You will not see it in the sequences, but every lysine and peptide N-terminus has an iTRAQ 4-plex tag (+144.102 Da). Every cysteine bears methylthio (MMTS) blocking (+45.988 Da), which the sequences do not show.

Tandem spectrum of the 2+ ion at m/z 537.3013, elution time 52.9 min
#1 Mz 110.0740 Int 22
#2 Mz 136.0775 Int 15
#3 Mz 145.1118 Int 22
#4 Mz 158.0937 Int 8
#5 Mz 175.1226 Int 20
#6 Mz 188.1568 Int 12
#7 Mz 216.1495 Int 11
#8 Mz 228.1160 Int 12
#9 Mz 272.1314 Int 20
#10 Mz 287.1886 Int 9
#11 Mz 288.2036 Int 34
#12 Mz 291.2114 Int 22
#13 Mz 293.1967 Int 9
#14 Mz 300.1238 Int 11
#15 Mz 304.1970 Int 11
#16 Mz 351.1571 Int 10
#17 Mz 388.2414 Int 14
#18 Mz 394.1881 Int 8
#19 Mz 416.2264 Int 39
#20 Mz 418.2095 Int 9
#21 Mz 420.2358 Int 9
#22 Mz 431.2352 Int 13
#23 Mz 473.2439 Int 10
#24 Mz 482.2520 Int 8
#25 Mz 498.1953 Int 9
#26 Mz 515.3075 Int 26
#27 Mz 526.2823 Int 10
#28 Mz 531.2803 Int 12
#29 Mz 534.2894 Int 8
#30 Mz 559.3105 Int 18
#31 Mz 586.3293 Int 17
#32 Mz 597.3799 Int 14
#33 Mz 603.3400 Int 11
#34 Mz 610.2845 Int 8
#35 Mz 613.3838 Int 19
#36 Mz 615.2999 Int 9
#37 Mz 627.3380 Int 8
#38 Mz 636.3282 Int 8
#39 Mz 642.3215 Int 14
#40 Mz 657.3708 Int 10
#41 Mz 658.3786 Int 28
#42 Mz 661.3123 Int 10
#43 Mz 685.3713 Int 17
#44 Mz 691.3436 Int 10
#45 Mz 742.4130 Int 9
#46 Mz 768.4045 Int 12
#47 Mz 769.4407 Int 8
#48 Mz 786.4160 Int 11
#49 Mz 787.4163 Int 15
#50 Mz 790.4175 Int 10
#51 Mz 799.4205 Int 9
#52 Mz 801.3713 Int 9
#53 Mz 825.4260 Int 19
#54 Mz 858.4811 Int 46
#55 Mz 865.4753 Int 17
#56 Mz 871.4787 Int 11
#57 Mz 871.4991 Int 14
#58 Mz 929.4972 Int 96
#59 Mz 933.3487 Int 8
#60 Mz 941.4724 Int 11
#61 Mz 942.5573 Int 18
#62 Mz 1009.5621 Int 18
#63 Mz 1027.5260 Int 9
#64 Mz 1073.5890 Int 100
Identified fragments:
y2 +LR 288.2036
y5 +AAE 559.3105
y6 +V 658.3786
y7 +E 787.4163
y8 +A 858.4811
b1 +A 216.1495
b2 +A 287.1886
b3 +E 416.2264
b5 +VA 586.3293
b6 +A 657.3708
b7 +E 786.4160
y1-17 158.0937
b7-18 768.4045
Sequence: AAEVAAELR
How sure: 99%
Lower-ranked matches: none in contention
Mods: only the fixed ones
Formula: C43[13C]3H80N13[15N]O15
Theoretical neutral mass: 1072.5999 Da
Cleavages seen: 7 of 8
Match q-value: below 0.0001
Protein: UDP-N-acetylglucosamine 3-dehydrogenase (gnnA, B7JA34)
Position in protein: 39-47
Protein's organism: Acidithiobacillus ferrooxidans
Observed mass: 1072.588 Da
Order not fixed by the main ion series: L8-R9

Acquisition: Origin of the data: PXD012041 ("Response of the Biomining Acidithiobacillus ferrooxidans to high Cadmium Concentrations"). The sample originates from Acidithiobacillus ferrooxidans ATCC 53993. Sample details: strain: ATCC 53993; material: cells; itraq mix: control (114), adapted to 100 mM CdSO4 (115), 60 min shock in 75 mM CdSO4 (116). Protease for the digest: trypsin. Measurements were performed with TripleTOF 5600 as the instrument.